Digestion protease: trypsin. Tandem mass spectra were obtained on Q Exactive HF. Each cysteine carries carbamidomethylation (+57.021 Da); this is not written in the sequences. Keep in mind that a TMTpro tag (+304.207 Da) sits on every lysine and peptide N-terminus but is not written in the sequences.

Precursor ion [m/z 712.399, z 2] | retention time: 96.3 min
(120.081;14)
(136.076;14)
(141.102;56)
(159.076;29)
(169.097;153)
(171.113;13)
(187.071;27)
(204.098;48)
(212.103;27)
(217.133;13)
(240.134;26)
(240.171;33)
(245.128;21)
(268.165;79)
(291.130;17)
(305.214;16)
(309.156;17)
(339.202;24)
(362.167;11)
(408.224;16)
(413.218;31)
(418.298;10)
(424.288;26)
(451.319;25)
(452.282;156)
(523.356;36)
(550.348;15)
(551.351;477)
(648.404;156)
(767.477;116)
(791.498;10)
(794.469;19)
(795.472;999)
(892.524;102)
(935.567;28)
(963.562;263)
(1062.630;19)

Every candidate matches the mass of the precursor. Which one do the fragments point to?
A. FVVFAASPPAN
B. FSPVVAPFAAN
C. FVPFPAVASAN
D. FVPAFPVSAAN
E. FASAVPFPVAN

Select C (FVPFPAVASAN).

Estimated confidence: 0.99
Annotated peaks: 120.081: immonium F | 141.102: int. PA-CO | 159.076: int. AS | 169.097: int. PA | 171.113: int. AV | 187.071: y2-NH3+ | 204.098: y2+ | 217.133: int. PF-CO | 245.128: int. PF | 268.165: int. PAV | 291.130: y3+ | 305.214: whole tag | 339.202: int. PAVA | 362.167: y4+ | 413.218: int. PFPA | 424.288: a1+ | 452.282: b1+ | 523.356: a2+ | 551.351: b2+ | 648.404: b3+ | 767.477: a4+ | 795.472: b4+ | 892.524: b5+ | 935.567: a6+ | 963.562: b6+ | 1062.630: b7+